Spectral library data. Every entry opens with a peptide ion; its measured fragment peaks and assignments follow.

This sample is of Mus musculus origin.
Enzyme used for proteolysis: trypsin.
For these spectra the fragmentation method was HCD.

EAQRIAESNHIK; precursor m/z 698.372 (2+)
110.072 ... 100 <Imm-H>
111.051 ... 2
111.055 ... 3
129.103 ... 9 <y1-H2O>
130.087 ... 5 <y1-NH3>
147.113 ... 10 <y1>
173.092 ... 2 <a2>
201.087 ... 2 <b2>
223.156 ... 6 <internal-HI-CO>
224.114 ... 2
237.135 ... 2
251.151 ... 5 <internal-HI>
260.197 ... 9 <y2>
268.140 ... 2
311.135 ... 2 <b3-H2O>
339.141 ... 2 <internal-SNH>
397.256 ... 4 <y3>
450.210 ... 2
485.247 ... 3 <b4>
490.258 ... 2
537.260 ... 3
545.774 ... 8
546.266 ... 10
551.258 ... 2
554.779 ... 22
559.770 ... 3 <b10-H2O^2>
560.263 ... 6 <b10-NH3^2>
568.776 ... 20 <b10^2>
581.306 ... 2 <b5-NH3>
598.331 ... 5 <b5>
602.807 ... 2
611.322 ... 3
625.320 ... 4 <b11^2>
634.325 ... 3
651.357 ... 3 <b6-H2O>
652.305 ... 2
669.367 ... 4 <b6>
689.366 ... 3 <parent-H2O^2>
689.857 ... 5 <parent-NH3^2>
770.413 ... 2 <a7>
780.399 ... 2 <b7-H2O>
781.382 ... 2 <b7-NH3>
798.411 ... 11 <b7>
885.443 ... 6 <b8>
902.468 ... 3
911.495 ... 2 <y8>
969.472 ... 2
971.492 ... 11 <a9>
981.476 ... 8 <b9-H2O>
982.457 ... 2 <b9-NH3>
999.486 ... 70 <b9>
1108.552 ... 6 <a10>
1119.515 ... 4 <b10-NH3>
1136.547 ... 10 <b10>
Probability: 0.99

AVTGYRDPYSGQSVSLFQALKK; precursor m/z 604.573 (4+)
101.071 ... 9 <Imm-Q>
110.072 ... 3
120.081 ... 20 <Imm-F>
129.102 ... 22 <y1-H2O>
130.086 ... 5 <y1-NH3>
136.076 ... 18 <Imm-Y>
143.118 ... 100 <a2>
145.061 ... 6 <internal-SG>
147.113 ... 8 <y1>
159.113 ... 9 <internal-SV-CO>
162.087 ... 4
165.102 ... 3
171.113 ... 29 <b2>
173.129 ... 8 <internal-VT-CO>
186.087 ... 5 <internal-GQ>
187.108 ... 4 <internal-SV>
191.118 ... 2
198.087 ... 4
200.103 ... 3 <internal-QA>
201.124 ... 5 <internal-VT>
233.128 ... 3
238.082 ... 3
242.186 ... 4 <internal-LK>
255.109 ... 5 <internal-SGQ-H2O>
256.129 ... 3
257.197 ... 2 <y2-H2O>
272.161 ... 2 <b3>
273.119 ... 6 <internal-SGQ>
275.208 ... 10 <y2>
276.134 ... 8 <internal-FQ>
313.187 ... 3 <internal-QAL>
342.141 ... 3
347.171 ... 10 <internal-FQA>
388.292 ... 6 <y3>
413.198 ... 9
459.329 ... 10 <y4>
460.256 ... 5 <internal-LFQA>
467.790 ... 3 <y8^2>
478.239 ... 3 <internal-TGYR>
492.220 ... 3 <internal-GYRD>
507.736 ... 4
529.277 ... 3
547.289 ... 6
570.360 ... 3 <y5-NH3>
575.257 ... 2
587.388 ... 6 <y5>
593.268 ... 13
597.762 ... 4
606.300 ... 2
660.372 ... 2
690.321 ... 3
734.456 ... 18 <y6>
752.336 ... 3
825.389 ... 6
847.540 ... 8 <y7>
853.384 ... 14
922.404 ... 3
934.572 ... 30 <y8>
940.416 ... 6
997.437 ... 6
1033.641 ... 6 <y9>
1120.673 ... 7 <y10>
1125.496 ... 3
1194.519 ... 3
Probability: 0.99

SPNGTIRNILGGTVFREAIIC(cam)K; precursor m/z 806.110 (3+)
116.017 ... 4
120.081 ... 4 <Imm-F>
129.102 ... 49 <y1-H2O>
130.086 ... 35 <y1-NH3>
131.118 ... 4
133.043 ... 32 <Imm-C(cam)>
147.113 ... 44 <y1>
157.097 ... 21 <a2>
185.092 ... 11 <b2>
212.103 ... 3 <internal-PN>
257.096 ... 3
271.122 ... 4
272.106 ... 8
274.122 ... 11 <internal-IC(cam)>
289.133 ... 22 <y2-H2O>
290.117 ... 13 <y2-NH3>
307.143 ... 100 <y2>
419.747 ... 3
420.228 ... 19 <y3>
420.720 ... 8 <b8^2>
463.264 ... 18
477.263 ... 3 <b9^2>
533.803 ... 3 <b10^2>
589.337 ... 3
675.866 ... 4 <y12^2>
709.065 ... 3
777.096 ... 8 <y21^3>
840.432 ... 4 <b8>
842.465 ... 7 <b16^2>
872.470 ... 3 <y7-NH3>
906.996 ... 10 <b17^2>
907.486 ... 9
925.505 ... 3
928.514 ... 5
931.497 ... 3
933.996 ... 4 <b18-NH3^2>
941.535 ... 4
942.508 ... 27 <b18^2>
953.514 ... 5 <b9>
955.542 ... 4
977.045 ... 3
985.050 ... 50
990.533 ... 3 <b19-NH3^2>
998.560 ... 9
999.050 ... 47 <b19^2>
1026.583 ... 4
1033.083 ... 3
1036.557 ... 4 <y8>
1041.594 ... 41
1046.581 ... 3 <b20-H2O^2>
1055.593 ... 22 <b20^2>
1056.092 ... 37 <b20^2 isotope>
1059.599 ... 5 <y19^2>
1066.596 ... 4 <b10>
1090.100 ... 4
1116.617 ... 4 <y20^2>
1121.610 ... 3
1122.105 ... 10
1135.606 ... 9 <b21^2>
1145.113 ... 4
1350.705 ... 10
1351.730 ... 3
1549.998 ... 3
2412.225 ... 3
Probability: 0.99

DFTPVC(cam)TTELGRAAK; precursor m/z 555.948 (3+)
110.072 ... 2
115.500 ... 2
120.081 ... 25 <Imm-F>
129.103 ... 4 <y1-H2O>
130.065 ... 5
130.086 ... 4 <y1-NH3>
133.043 ... 5 <Imm-C(cam)>
134.895 ... 7
134.900 ... 3
136.076 ... 4
140.745 ... 2
147.113 ... 4 <y1>
153.102 ... 2
154.227 ... 2
161.129 ... 2
169.134 ... 32 <internal-PV-CO>
171.113 ... 4 <internal-LG>
175.087 ... 12
181.098 ... 2
197.128 ... 16 <internal-PV>
217.097 ... 3
234.091 ... 3
235.108 ... 100 <a2>
254.682 ... 2
263.103 ... 21 <b2>
280.166 ... 3
291.336 ... 2
299.362 ... 2
357.159 ... 5 <internal-PVC(cam)>
364.152 ... 2 <b3>
369.002 ... 2
409.739 ... 2
487.303 ... 2
491.740 ... 3
502.309 ... 5 <y5>
553.784 ... 10 <y10^2>
615.393 ... 13 <y6>
744.435 ... 11 <y7>
787.410 ... 4
845.482 ... 14 <y8>
885.243 ... 3
904.281 ... 3
931.823 ... 2
946.529 ... 14 <y9>
978.465 ... 4
1106.564 ... 17 <y10>
Probability: 0.99

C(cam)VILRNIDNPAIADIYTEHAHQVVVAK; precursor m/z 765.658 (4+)
110.072 ... 13 <Imm-H>
129.102 ... 26 <y1-H2O>
130.086 ... 15 <y1-NH3>
133.043 ... 14 <a1>
136.076 ... 12 <Imm-Y>
141.102 ... 24 <internal-PA-CO>
147.113 ... 25 <y1>
157.134 ... 9 <internal-AI-CO>
169.097 ... 32 <internal-PA>
169.134 ... 17
185.129 ... 6 <internal-AI>
187.090 ... 6
187.144 ... 13
197.129 ... 11
200.140 ... 12 <y2-H2O>
201.123 ... 10 <y2-NH3>
212.103 ... 7 <internal-NP>
215.085 ... 11
218.150 ... 33 <y2>
232.112 ... 100 <a2>
244.093 ... 5
249.087 ... 5
260.106 ... 42 <b2>
268.166 ... 6
282.181 ... 9 <internal-PAI>
300.155 ... 20 <internal-IAD>
317.218 ... 28 <y3>
373.191 ... 15 <b3>
416.287 ... 16 <y4>
421.258 ... 6
468.245 ... 8 <internal-PAIAD>
492.767 ... 9 <b8^2>
541.277 ... 9 <b9-NH3^2>
549.790 ... 14 <b9^2>
583.764 ... 10
589.803 ... 6 <b10-NH3^2>
597.780 ... 6
612.348 ... 8
625.322 ... 11 <b11-NH3^2>
633.299 ... 11
640.307 ... 8
658.847 ... 6
682.832 ... 6
691.366 ... 9 <y12^2>
725.430 ... 19
726.381 ... 10
747.908 ... 10 <y13^2>
756.418 ... 11 <b6>
780.473 ... 14 <y7>
805.425 ... 10 <y14^2>
839.474 ... 20
840.939 ... 18 <y15^2>
851.510 ... 13 <y8>
897.481 ... 14 <y16^2>
932.999 ... 5 <y17^2>
967.500 ... 6 <b8-NH3>
984.530 ... 38 <b8>
988.570 ... 13 <y9>
1080.563 ... 5 <b9-H2O>
1081.547 ... 10 <b9-NH3>
1098.573 ... 51 <b9>
1119.564 ... 9
1218.657 ... 8 <y11>
1381.724 ... 6 <y12>
Probability: 0.99